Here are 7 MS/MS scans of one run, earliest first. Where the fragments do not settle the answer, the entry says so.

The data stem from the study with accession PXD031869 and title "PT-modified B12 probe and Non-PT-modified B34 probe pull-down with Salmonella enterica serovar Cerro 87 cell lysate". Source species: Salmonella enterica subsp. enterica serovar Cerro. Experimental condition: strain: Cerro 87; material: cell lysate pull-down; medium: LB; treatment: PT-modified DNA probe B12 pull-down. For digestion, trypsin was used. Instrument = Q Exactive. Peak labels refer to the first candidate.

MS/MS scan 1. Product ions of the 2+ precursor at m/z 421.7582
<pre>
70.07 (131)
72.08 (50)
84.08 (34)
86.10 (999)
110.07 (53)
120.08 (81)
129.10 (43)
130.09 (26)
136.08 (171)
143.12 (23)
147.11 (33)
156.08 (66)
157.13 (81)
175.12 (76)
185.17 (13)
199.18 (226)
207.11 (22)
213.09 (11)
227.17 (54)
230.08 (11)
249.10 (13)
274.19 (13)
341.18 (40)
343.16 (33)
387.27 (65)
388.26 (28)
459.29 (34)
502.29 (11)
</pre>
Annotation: y1 at 175.12; y2 at 274.19; y3 at 387.27; y4 at 502.29; b2 at 227.17; a2 at 199.18; int ND at 230.08; int LND at 343.16; imm V at 72.08; imm L/I at 86.10
Rank 1: LLNDLVR (0.75) or none of these (0.25)

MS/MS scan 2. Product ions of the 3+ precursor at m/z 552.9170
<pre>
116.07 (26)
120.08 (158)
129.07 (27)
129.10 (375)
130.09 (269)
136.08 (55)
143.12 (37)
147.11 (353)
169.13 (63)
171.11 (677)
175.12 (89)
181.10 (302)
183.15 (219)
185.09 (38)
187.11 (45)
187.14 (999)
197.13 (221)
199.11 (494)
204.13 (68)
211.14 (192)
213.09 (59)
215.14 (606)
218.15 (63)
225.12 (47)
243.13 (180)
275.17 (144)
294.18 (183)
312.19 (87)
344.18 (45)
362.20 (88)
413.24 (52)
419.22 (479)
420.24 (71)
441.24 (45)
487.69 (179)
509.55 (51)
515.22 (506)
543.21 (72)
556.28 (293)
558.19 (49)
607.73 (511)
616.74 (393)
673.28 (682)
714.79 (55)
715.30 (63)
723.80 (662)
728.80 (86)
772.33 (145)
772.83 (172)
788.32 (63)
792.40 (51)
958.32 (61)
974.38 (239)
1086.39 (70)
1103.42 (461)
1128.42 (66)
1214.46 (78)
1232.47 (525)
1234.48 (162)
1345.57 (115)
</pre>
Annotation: none
Rank 1: unknown

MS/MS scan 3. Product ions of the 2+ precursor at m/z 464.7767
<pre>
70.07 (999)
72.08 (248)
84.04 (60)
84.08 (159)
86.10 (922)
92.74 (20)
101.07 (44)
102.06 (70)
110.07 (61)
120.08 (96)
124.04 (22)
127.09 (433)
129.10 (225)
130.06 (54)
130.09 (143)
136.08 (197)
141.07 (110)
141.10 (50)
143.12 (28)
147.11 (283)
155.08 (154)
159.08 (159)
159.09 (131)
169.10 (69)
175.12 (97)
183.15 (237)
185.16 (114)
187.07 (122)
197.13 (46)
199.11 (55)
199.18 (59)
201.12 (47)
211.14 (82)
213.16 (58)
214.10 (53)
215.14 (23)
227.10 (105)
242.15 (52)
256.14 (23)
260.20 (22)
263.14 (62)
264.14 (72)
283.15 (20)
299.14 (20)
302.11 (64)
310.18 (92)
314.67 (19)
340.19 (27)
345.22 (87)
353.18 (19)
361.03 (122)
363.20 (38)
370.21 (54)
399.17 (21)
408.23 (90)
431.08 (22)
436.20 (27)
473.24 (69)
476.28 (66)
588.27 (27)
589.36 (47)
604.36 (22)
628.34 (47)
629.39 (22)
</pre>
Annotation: y1 at 175.12; y3 at 363.20; y4 at 476.28; y5 at 589.36; y7++ at 408.23; b2 at 211.14; b3 at 340.19; a2 at 183.15; imm P at 70.07; imm E-H2O at 84.04; imm L/I at 86.10; imm E at 102.06
Rank 1: LPELITSR (0.35) or LPELLTSR (0.35) or none of these (0.30)
The sequence fits with Ile and with Leu.

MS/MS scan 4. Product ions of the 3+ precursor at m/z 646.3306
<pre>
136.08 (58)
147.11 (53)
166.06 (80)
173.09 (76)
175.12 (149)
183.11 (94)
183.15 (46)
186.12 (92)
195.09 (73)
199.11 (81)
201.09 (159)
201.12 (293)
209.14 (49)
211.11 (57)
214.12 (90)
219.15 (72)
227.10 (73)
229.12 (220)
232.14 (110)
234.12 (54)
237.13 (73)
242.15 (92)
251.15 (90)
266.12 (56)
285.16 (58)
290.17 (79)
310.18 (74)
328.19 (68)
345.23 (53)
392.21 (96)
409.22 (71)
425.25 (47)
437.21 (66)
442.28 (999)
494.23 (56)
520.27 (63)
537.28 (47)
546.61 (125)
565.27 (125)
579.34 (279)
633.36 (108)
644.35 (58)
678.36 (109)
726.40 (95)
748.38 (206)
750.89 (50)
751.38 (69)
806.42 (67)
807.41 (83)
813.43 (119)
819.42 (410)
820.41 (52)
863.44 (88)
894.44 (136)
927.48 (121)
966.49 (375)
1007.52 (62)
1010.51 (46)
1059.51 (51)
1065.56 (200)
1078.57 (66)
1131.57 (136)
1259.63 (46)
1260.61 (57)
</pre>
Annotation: none
Rank 1: no peptide assigned

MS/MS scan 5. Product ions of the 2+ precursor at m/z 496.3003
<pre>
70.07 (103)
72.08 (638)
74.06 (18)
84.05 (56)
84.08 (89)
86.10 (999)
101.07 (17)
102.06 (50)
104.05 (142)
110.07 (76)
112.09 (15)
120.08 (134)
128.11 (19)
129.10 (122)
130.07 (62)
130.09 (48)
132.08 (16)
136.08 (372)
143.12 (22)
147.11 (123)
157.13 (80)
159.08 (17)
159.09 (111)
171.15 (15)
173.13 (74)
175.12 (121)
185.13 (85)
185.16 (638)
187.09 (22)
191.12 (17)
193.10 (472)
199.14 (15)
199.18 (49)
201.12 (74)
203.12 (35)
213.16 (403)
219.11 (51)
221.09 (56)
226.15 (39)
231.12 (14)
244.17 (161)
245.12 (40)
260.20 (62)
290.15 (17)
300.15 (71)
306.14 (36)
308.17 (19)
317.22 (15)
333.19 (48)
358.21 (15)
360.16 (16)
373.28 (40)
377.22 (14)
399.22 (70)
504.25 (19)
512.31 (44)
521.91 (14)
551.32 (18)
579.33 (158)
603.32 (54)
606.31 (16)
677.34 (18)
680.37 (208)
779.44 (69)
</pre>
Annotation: y1 at 175.12; y5 at 579.33; y6 at 680.37; y7 at 779.44; b2 at 213.16; y2-NH3 at 245.12; y3-NH3 at 358.21; a2 at 185.16; int TG at 159.08; int VV-CO at 171.15; int VT-CO at 173.13; int VV at 199.14; int VT at 201.12; int TGF at 306.14; imm V at 72.08; imm T at 74.06; imm L/I at 86.10; imm R-NH3 at 112.09; imm F at 120.08
Rank 1: LVVTGFISR (0.55) or none of these (0.45)

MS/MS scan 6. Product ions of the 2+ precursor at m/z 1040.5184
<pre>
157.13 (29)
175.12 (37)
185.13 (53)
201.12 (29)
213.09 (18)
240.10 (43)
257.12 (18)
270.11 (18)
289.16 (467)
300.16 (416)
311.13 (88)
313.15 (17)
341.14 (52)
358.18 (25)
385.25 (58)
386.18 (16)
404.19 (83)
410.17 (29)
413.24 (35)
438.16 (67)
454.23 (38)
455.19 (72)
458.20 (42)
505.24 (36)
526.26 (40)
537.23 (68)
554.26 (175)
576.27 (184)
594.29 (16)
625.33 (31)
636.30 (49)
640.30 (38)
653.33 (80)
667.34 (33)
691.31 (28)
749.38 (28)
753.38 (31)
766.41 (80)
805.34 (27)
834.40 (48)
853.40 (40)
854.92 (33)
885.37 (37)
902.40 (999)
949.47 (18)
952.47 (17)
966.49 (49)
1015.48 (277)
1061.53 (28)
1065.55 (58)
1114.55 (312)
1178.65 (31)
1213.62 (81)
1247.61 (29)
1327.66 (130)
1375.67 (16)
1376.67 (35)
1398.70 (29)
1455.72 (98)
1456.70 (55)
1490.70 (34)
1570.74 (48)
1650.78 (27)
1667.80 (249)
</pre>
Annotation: none
Rank 1: not identified

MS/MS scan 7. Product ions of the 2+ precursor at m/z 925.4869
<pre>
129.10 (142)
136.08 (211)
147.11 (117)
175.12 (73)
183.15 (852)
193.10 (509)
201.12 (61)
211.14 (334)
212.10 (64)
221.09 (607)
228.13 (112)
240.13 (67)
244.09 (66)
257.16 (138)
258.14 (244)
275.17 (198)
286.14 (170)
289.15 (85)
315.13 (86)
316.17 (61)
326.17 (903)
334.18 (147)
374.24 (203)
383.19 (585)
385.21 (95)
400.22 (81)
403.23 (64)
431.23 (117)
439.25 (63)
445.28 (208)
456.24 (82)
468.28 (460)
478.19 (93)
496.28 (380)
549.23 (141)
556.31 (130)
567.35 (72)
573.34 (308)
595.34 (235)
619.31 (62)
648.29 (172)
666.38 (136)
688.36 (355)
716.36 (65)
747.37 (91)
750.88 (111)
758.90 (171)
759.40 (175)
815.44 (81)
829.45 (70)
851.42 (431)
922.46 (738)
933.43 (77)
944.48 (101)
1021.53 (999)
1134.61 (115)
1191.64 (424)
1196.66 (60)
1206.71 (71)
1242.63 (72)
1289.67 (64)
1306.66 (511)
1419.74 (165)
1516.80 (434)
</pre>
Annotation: none
Rank 1: not identified